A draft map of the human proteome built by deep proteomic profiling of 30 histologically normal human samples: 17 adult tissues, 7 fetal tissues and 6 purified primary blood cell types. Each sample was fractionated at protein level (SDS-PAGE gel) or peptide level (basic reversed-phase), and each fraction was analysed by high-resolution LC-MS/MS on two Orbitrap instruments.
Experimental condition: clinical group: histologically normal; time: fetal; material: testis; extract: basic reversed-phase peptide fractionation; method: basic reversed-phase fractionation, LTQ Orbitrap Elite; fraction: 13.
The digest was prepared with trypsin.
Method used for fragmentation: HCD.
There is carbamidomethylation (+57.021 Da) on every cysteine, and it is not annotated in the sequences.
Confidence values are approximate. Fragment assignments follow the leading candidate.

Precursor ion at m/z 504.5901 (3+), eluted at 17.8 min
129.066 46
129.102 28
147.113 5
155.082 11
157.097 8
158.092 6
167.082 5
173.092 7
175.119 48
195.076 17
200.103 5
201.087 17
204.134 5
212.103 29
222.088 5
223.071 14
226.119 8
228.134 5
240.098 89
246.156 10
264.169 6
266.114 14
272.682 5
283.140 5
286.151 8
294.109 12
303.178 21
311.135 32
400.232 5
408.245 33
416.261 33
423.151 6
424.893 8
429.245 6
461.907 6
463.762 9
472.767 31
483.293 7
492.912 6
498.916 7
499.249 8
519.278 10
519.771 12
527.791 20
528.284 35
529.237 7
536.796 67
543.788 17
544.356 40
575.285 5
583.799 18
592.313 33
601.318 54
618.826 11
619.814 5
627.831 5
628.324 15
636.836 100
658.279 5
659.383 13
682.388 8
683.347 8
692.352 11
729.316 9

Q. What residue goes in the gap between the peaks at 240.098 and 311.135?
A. Delta = 71.037; match: alanine (A) (residue mass 71.037).

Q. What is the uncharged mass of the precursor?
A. Neutral mass = 3 × (m/z − 1.00728) = 1510.748 Da.

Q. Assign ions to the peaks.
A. 158.092: y1-NH3 | 173.092: internal AE-CO | 175.119: y1 | 200.103: internal QA | 201.087: internal AE | 212.103: a2 | 222.088: b2-H2O | 223.071: b2-NH3 | 240.098: b2 | 264.169: y4-NH3^2 | 272.682: y4^2 | 283.140: a3 | 286.151: y2-NH3 | 294.109: b3-NH3 | 303.178: y2 | 311.135: b3 | 400.232: internal RDK | 408.245: y6^2 | 416.261: y3 | 423.151: b4-NH3 | 424.893: y10^3 | 463.762: y7-H2O^2 | 472.767: y7^2 | 498.916: precursor-NH3^3 | 499.249: precursor-NH3^3 13C | 527.791: y8-H2O^2 | 528.284: y8-NH3^2 | 529.237: internal QERD | 536.796: y8^2 | 544.356: y4 | 592.313: y9-H2O^2 | 601.318: y9^2 | 627.831: y10-H2O^2 | 628.324: y10-NH3^2 | 636.836: y10^2 | 659.383: y5 | 692.352: y11-NH3^2

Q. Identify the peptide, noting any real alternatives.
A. (-17.03)-QQAEQERDKLQR
Confidence in the match: very high, 99%